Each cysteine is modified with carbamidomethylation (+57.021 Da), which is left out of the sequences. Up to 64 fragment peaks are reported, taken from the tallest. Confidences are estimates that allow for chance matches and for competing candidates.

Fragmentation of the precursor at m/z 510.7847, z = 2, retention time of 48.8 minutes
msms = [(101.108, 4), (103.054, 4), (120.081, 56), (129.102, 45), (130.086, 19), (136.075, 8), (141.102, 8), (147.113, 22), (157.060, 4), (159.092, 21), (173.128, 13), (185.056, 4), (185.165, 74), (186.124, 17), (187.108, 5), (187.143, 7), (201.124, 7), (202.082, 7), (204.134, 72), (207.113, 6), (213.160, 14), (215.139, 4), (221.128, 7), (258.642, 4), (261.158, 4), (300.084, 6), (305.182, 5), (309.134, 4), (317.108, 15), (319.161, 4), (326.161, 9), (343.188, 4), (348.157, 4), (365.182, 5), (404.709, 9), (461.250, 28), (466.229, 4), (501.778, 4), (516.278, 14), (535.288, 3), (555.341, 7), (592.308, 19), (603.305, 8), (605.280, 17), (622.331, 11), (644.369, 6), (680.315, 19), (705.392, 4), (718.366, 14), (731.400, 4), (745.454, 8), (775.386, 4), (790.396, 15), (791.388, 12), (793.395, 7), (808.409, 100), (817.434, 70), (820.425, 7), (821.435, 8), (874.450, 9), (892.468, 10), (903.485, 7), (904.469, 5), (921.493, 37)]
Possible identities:
1) VLWRFDGK 0.99
Modified residues: none
Formula: C49H73N13O11
Mass error: -0.4 ppm
Explained intensity: 72%
Bonds covered: 7 of 7
Matched peaks: 808.41 = y6; 185.17 = a2; 204.13 = y2; 817.43 = b6; 120.08 = Imm-F; 129.10 = y1-H2O; 921.49 = y7; 461.25 = y7 2+; 147.11 = y1; 159.09 = Imm-W; 130.09 = y1-NH3; 186.12 = y2-H2O; 605.28 = WRFD internal; 790.40 = y6-H2O; 213.16 = b2; 791.39 = y6-NH3; 622.33 = y5; 874.45 = b7; 404.71 = y6 2+; 555.34 = b4; 903.49 = y7-H2O; 187.11 = y2-NH3; 904.47 = y7-NH3; 319.16 = y3; 101.11 = Imm-K; 466.23 = y4; 501.78 = precursor-H2O 2+; 343.19 = WR internal

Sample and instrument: The biological source of the sample is Homo sapiens. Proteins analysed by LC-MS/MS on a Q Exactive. Recorded for this sample: method: Q Exactive, LC-MS/MS. Digest: trypsin. Method used for fragmentation: HCD.